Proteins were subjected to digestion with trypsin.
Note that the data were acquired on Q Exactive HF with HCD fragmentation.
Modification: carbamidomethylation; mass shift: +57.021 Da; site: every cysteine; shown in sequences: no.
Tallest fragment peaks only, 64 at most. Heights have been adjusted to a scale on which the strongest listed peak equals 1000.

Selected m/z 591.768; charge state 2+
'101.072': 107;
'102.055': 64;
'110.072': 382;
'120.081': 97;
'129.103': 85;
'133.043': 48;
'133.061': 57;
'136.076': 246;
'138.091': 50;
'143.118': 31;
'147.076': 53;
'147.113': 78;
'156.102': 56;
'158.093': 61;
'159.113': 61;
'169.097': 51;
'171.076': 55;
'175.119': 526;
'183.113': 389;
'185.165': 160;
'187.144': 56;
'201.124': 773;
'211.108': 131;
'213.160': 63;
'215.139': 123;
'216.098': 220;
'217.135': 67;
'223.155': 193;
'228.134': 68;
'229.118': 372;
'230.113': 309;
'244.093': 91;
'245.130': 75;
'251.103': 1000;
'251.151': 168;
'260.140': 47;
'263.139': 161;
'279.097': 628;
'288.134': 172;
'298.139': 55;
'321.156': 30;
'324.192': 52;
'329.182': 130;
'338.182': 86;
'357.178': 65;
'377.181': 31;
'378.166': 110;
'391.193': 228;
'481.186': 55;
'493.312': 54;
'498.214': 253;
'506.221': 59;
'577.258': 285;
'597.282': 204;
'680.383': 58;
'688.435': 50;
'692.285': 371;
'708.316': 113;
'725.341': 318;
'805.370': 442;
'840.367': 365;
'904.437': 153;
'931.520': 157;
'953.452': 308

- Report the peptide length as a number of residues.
  10 amino acid residues.

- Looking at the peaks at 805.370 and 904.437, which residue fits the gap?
  The match is valine (V): gap 99.067, residue mass 99.068.

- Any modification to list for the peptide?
  No modifications to list.

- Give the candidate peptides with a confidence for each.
  DYVLDADTDR - confident

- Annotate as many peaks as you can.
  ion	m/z
a2	251.103
b2	279.097
y1	175.119
y7	805.370
y6	692.285
y5	577.258
imm Y	136.076
y3	391.193
y8	904.437
b3	378.166
y1-NH3	158.093
y4	506.221

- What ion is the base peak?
  m/z 251.103 corresponds to a2, i.e. the first 2 residues (DY), charge 1+, minus CO.

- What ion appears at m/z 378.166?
  m/z 378.166 is labelled b3, which refers to the first 3 residues (DYV), charge 1+.

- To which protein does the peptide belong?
  Integrin alpha-7 (ITGA7, Q13683), residues 569 to 578.

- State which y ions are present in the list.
  y1, y3, y4, y5, y6, y7 and y8.